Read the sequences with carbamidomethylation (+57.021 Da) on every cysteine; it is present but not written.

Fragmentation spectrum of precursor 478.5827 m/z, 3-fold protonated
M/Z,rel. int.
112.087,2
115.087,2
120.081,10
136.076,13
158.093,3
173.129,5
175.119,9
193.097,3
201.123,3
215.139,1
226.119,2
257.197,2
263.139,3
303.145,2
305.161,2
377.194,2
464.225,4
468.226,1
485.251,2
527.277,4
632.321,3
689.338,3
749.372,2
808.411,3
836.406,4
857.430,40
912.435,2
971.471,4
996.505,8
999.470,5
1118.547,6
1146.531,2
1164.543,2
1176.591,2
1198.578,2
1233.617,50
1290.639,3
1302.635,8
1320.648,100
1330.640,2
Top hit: LSGYRPQFYFR
Confidence in the match: 99%
PTMs: none
Formula: C69H96N18O16
Monoisotopic mass: 1432.7252 Da
Intensity explained: 83%
Backbone bonds with an ion: 7 of 10
Protein: Elongation factor Tu (tufA, A0A0B7GXP9)
Precursor neutral mass: 1432.726 Da
Specificity: one end was not made by the enzyme
Order taken from the database: Y4-R5, P6-Q7, Y9-F10
Explained peaks:
112.087  imm R-NH3
120.081  imm F
136.076  imm Y
158.093  y1-NH3
173.129  a2
175.119  y1
201.123  b2
226.119  internal-PQ
305.161  y2-NH3
377.194  internal-GYR
464.225  internal-SGYR
468.226  y3-NH3
485.251  y3
632.321  y4
857.430  y6
996.505  y7-NH3
1176.591  y8
1233.617  y9
1302.635  y10-H2O
1320.648  y10

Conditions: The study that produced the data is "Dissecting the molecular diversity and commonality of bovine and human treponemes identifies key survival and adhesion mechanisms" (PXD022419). Experimental condition: organism: Treponema phagedenis; material: cell pellet. Proteolysis: trypsin. The experiment used Q Exactive as its mass spectrometer.